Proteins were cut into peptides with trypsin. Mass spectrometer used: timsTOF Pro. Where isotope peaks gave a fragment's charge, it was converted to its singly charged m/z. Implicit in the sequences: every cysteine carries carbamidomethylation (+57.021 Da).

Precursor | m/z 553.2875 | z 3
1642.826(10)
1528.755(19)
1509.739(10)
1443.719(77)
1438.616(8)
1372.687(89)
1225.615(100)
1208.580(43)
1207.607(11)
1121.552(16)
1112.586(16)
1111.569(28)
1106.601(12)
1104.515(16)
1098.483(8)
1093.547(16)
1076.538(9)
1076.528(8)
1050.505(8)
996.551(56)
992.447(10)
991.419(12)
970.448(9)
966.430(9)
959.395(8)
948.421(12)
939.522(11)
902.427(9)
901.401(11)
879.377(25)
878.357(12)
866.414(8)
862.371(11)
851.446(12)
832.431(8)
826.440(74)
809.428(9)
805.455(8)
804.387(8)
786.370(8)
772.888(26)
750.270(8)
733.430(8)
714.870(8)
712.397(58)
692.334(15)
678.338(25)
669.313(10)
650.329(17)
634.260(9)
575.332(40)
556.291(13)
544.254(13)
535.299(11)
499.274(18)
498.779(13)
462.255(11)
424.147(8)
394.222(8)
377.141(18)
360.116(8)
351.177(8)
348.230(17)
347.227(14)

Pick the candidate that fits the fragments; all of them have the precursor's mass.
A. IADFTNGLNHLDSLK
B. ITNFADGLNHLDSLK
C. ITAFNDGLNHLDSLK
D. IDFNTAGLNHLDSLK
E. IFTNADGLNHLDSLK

C, namely ITAFNDGLNHLDSLK.

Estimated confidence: confident, 99%
Fragment annotation: y3 = 347.227 | y4 = 462.255 | y5 = 575.332 | y6 = 712.397 | y7 = 826.440 | y8 = 939.522 | y9 = 996.551 | y9++ = 498.779 | y10 = 1111.569 | y10++ = 556.291 | y11 = 1225.615 | y12 = 1372.687 | y13 = 1443.719 | y14++ = 772.888 | b8 = 832.431 | y10-H2O = 1093.547 | y11-H2O = 1207.607 | y11-NH3 = 1208.580 | y12-NH3++ = 678.338